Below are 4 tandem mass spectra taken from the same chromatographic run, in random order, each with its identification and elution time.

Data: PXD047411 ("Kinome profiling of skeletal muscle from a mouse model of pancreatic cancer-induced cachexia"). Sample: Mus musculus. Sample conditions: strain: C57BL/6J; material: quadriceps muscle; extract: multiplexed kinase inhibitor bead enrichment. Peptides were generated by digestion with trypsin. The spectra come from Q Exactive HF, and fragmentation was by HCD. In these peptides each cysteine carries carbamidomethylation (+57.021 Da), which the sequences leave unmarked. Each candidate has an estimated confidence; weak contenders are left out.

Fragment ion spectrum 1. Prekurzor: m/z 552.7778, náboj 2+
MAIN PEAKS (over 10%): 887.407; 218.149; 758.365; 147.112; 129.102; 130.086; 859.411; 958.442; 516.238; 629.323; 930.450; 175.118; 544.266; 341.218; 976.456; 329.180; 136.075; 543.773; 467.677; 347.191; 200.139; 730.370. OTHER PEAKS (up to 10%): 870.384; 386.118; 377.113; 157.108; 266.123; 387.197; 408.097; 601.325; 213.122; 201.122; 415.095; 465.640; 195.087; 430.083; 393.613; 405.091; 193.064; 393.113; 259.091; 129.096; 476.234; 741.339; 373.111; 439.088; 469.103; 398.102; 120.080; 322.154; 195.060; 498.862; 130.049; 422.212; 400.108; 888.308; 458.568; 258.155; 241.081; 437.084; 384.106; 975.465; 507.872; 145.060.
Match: RTEELEEAK
Est. probability: 99%
Peak assignments: y1-H2O (129.102), y1-NH3 (130.086), y1 (147.112), y2-H2O (200.139), y2-NH3 (201.122), y2 (218.149), int(EE-H2O) (241.081), b2 (258.155), int(EE) (259.091), y3-H2O (329.180), y3 (347.191), b3 (387.197), y4 (476.234), b4 (516.238), p-H2O^2 (543.773), p-NH3^2 (544.266), a5 (601.325), b5 (629.323), a6 (730.370), b6-NH3 (741.339), b6 (758.365), a7 (859.411), b7-NH3 (870.384), b7 (887.407), a8 (930.450), b8 (958.442)
RT (min): 8.6

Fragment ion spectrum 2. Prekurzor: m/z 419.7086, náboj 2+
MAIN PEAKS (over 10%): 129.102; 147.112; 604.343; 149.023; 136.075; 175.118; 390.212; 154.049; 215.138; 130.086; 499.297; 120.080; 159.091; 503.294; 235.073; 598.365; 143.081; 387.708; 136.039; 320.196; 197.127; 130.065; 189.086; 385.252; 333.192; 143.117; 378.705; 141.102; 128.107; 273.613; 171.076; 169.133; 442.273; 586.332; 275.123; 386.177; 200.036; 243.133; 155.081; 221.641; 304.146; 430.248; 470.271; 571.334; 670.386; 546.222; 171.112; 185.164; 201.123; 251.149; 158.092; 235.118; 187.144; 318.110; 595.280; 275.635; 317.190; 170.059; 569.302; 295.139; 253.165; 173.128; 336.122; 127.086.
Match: SM[+15.9949]TLGWK
Est. probability: 99%
Peak assignments: y1-H2O (129.102), y1-NH3 (130.086), y1 (147.112), immonium W (159.091), b2-CH4SO (171.076), b2 (235.073), b3-H2O (318.110), y2 (333.192), b3 (336.122), p-CH4SO^2 (387.708), y3 (390.212), y4 (503.294), y5-H2O (586.332), y5 (604.343)
RT (min): 34.7

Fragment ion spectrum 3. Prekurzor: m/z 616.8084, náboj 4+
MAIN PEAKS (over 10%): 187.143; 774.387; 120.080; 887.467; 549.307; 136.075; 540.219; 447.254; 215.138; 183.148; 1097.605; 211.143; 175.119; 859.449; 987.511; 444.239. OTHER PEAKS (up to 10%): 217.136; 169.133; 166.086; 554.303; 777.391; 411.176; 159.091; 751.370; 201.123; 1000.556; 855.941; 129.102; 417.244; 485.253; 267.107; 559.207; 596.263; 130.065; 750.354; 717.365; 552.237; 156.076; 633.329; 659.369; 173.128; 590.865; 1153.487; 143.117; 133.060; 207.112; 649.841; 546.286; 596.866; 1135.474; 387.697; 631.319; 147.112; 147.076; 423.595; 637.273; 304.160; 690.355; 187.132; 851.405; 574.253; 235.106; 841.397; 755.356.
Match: TISWHEPLSDGGSPILGYHIER
Est. probability: 99%
Peak assignments: immonium Y (136.075), immonium W (159.091), int(IS-CO) (173.128), y1 (175.119), int(PL-CO) (183.148), a2 (187.143), int(IS) (201.123), int(PL) (211.143), b2 (215.138), int(HE) (267.107), y2 (304.160), y6^2 (387.697), int(SWH) (411.176), y3 (417.244), y7^2 (444.239), int(SWHE) (540.219), y9^2 (549.307), y4 (554.303), y12^2 (649.841), y5 (717.365), y6 (774.387), b7 (851.405), y16^2 (855.941), y7 (887.467), y8 (1000.556), y9 (1097.605)
RT (min): 83.5

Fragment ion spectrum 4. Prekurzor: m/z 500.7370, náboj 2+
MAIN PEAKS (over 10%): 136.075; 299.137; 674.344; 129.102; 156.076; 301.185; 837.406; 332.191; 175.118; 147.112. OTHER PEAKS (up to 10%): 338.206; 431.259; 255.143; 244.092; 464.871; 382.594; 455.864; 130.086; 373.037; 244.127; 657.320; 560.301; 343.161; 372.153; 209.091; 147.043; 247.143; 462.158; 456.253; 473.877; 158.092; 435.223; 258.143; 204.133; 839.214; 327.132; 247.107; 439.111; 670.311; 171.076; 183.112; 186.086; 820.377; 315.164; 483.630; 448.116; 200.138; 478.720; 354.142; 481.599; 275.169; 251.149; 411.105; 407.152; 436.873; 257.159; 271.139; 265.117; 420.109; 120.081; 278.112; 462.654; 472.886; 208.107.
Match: YYNEVGQK
Est. probability: 99%
Peak assignments: y1-H2O (129.102), y1-NH3 (130.086), immonium Y (136.075), y1 (147.112), int(GQ-CO) (158.092), int(GQ) (186.086), int(NE) (244.092), y2-H2O (257.159), y2-NH3 (258.143), y2 (275.169), int(YN) (278.112), a2 (299.137), y3-NH3 (315.164), b2 (327.132), y3 (332.191), int(NEV) (343.161), int(YNE) (407.152), y4 (431.259), y5 (560.301), y6-NH3 (657.320), y6 (674.344), y7-NH3 (820.377), y7 (837.406)
RT (min): 18.4